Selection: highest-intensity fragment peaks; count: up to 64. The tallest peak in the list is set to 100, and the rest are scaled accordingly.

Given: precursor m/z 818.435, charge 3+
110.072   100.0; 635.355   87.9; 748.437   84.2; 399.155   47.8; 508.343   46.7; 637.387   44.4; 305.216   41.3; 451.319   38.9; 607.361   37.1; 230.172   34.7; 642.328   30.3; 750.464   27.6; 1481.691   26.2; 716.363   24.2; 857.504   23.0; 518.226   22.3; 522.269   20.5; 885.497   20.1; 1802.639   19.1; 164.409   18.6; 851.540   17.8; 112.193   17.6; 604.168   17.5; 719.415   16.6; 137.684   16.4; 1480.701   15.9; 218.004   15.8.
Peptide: (tmtpro)-C(cam)GIIHPGEDFLC(cam)LEGK(tmtpro), 50% / (tmtpro)-C(cam)GILHPGEDFLC(cam)LEGK(tmtpro), 50%
Fragment annotation, taking the likeliest candidate: 110.072 -> Imm-H, 305.216 -> cleaved tag, 399.155 -> int PGED, 451.319 -> y1, 508.343 -> y2, 522.269 -> b2, 607.361 -> a3, 635.355 -> b3, 637.387 -> y3, 642.328 -> b9^2, 748.437 -> b4, 750.464 -> y4, 857.504 -> a5, 885.497 -> b5

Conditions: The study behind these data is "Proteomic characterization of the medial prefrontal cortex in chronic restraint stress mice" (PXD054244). The sample was obtained from Mus musculus. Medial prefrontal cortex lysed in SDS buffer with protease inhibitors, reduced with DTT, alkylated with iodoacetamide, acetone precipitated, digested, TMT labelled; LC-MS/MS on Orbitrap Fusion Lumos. The protein sample was treated with trypsin for digestion. Acquired on Orbitrap Fusion Lumos.